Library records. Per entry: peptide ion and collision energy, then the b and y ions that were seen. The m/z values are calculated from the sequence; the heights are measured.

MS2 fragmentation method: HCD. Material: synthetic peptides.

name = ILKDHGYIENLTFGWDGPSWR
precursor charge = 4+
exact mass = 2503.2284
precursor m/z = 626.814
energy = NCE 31
Mass;Relative intensity;annotation
175.1190;154;y1
227.1754;202;b2
273.1452;138;y4++
301.6559;70;y5++
361.1983;47;y2
448.2303;161;y3
535.2875;91;b9++
545.2831;351;y4
592.3090;418;b10++
602.3045;999;y5
648.8510;183;b11++
699.3748;199;b12++
717.3290;709;y18+++
717.3315;709;y6
718.3413;258;y12++
801.4197;275;b14++
827.4410;93;b7
903.4108;130;y7
960.4323;237;y8
1107.5006;102;y9
//

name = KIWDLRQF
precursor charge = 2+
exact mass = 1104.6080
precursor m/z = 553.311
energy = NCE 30
Mass;Relative intensity;annotation
166.0863;23;y1
242.1863;112;b2
294.1448;13;y2
406.7425;12;b6++
428.2656;40;b3
432.7218;17;y6++
450.2459;37;y3
470.7718;32;b7++
489.2638;8;y7++
543.2925;80;b4
563.3300;446;y4
656.3766;6;b5
678.3569;187;y5
812.4777;22;b6
864.4363;999;y6
977.5203;345;y7
//

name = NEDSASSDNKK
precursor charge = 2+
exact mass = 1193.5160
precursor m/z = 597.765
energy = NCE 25
Mass;Relative intensity;annotation
147.1128;137;y1
244.0928;693;b2
275.2078;22;y2
359.1198;270;b3
389.2507;140;y3
418.7090;59;y8++
446.1518;157;b4
476.2225;265;y9++
504.2776;49;y4
517.1889;51;b5
540.7438;274;y10++
591.3097;159;y5
604.2209;50;b6
678.3417;475;y6
749.3788;573;y7
806.2799;65;b8
836.4108;562;y8
951.4378;999;y9
1048.4177;23;b10
1080.4803;36;y10
//

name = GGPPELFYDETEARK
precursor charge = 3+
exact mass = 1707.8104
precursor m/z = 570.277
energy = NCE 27
Mass;Relative intensity;annotation
115.0502;22;b2
147.1128;51;y1
212.1030;78;b3
302.6743;35;y5++
367.1956;49;y6++
374.2510;41;y3
424.7090;22;y7++
503.2936;39;y4
506.2407;21;y8++
551.2824;60;b6
579.7749;55;y9++
604.3413;53;y5
636.3170;74;y10++
698.3508;23;b7
700.8383;82;y11++
733.3839;57;y6
749.3646;999;y12++
797.8910;201;y13++
826.4017;21;y14++
848.4108;55;y7
1011.4742;32;y8
1158.5426;28;y9
1271.6266;17;y10
//

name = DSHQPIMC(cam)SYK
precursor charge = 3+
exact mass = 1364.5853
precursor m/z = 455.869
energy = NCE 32
Mass;Relative intensity;annotation
147.1128;303;y1
199.1077;7;y3++
203.0663;22;b2
234.5955;39;b4++
279.1230;20;y4++
283.1219;65;b5++
310.1761;265;y2
340.1252;201;b3
344.6433;13;y5++
397.2082;331;y3
468.1837;999;b4
557.2388;541;y4
565.2365;317;b5
582.2704;45;y9++
678.3206;133;b6
688.2793;957;y5
801.3633;39;y6
898.4161;24;y7
//

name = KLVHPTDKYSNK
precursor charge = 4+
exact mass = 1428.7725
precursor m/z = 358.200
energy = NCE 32
Mass;Relative intensity;annotation
147.1128;792;y1
242.1863;388;b2
261.1557;456;y2
320.1767;123;y5++
348.1878;999;y3
428.2140;275;y7++
476.7404;388;y8++
478.3136;193;b4
511.2511;576;y4
639.3461;411;y5
754.3730;240;y6
855.4207;393;y7
952.4734;213;y8
//

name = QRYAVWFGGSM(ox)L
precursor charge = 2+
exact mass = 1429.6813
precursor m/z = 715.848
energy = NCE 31
Mass;Relative intensity;annotation
132.1019;130;y1
279.1373;754;y2
285.1670;193;b2
366.1693;171;y3
423.1908;96;y4
480.2122;219;y5
519.2674;191;b4
533.2668;125;b9++
618.3358;999;b5
627.2807;257;y6
804.4152;989;b6
813.3600;154;y7
951.4835;855;b7
1008.5050;294;b8
1065.5265;414;b9
1152.5585;295;b10
//

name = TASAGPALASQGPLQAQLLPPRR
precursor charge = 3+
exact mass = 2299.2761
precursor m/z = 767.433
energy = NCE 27
Mass;Relative intensity;annotation
173.0921;263;b2
260.1241;133;b3
263.1664;109;y4++
388.1827;76;b5
673.4068;187;y12++
737.4361;110;y13++
780.9521;327;y14++
816.4706;825;y15++
873.0127;185;y16++
957.0576;999;y18++
985.5684;967;y19++
1064.6029;533;y21++
//

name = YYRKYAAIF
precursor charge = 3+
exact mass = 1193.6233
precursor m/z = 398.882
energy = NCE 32
Mass;Relative intensity;annotation
166.0863;999;y1
327.1339;41;b2
423.2189;75;b6++
458.7374;85;b7++
483.2350;100;b3
611.3300;74;b4
774.3933;86;b5
845.4304;195;b6
916.4676;266;b7
//

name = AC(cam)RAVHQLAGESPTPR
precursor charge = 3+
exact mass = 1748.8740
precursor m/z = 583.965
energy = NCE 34
Mass;Relative intensity;annotation
175.1190;135;y1
232.0750;38;b2
272.1717;58;y2
348.1739;285;b6++
388.1761;49;b3
412.2032;999;b7++
459.2133;76;b4
468.7452;234;b8++
470.2722;66;y4
504.2638;93;b9++
557.3042;236;y5
558.2817;215;b5
597.2958;74;b11++
640.8118;58;b12++
686.3468;110;y6
695.3406;507;b6
743.3682;442;y7
814.4053;681;y8
823.3992;82;b7
927.4894;372;y9
1055.5480;71;y10
//